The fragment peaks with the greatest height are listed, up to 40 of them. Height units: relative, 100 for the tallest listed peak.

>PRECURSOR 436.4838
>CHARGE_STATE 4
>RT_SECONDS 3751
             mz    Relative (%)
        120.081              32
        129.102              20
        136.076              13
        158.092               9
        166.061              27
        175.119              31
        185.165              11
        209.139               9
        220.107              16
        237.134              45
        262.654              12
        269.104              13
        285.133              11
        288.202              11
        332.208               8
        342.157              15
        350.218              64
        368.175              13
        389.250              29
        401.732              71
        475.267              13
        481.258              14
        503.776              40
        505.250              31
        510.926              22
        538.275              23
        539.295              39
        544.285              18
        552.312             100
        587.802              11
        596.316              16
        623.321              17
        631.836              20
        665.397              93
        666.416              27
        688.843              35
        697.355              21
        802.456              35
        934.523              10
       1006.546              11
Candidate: LVHMANAGFHLYTLR
Certainty: 99%
PTMs: none
Chemical formula: C80H123N23O19S
Mass error: -1.5 ppm
Share of listed intensity explained: 80%
From protein: XcbB/CpsF family capsular polysaccharide biosynthesis protein (Pden_5029, A1BC45)
Position in protein: 96-110
Taxon: Paracoccus denitrificans
Neutral mass: 1741.906 Da
Residues whose order the peaks leave open: L1-V2, A5-N6
Peak identities:
F immonium	120.081
Y immonium	136.076
y1-NH3	158.092
y1	175.119
a2	185.165
internal VH-CO	209.139
internal VH	237.134
internal HM	269.104
internal FH	285.133
y2	288.202
b3-H2O	332.208
internal GFH	342.157
b3	350.218
internal VHM	368.175
y3	389.250
y6²⁺	401.732
y7²⁺	475.267
b4	481.258
y8²⁺	503.776
y13³⁺	510.926
y9²⁺	539.295
y4	552.312
y11-NH3²⁺	623.321
y11²⁺	631.836
y5	665.397
y12-NH3²⁺	688.843
y12²⁺	697.355
y6	802.456
y8	1006.546

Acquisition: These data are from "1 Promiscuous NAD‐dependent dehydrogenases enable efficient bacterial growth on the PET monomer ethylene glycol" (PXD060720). Taxon: Paracoccus denitrificans SD1. Experimental condition: material: cells. Protease for the digest: trypsin. Data were collected with HCD fragmentation on Orbitrap Exploris 480.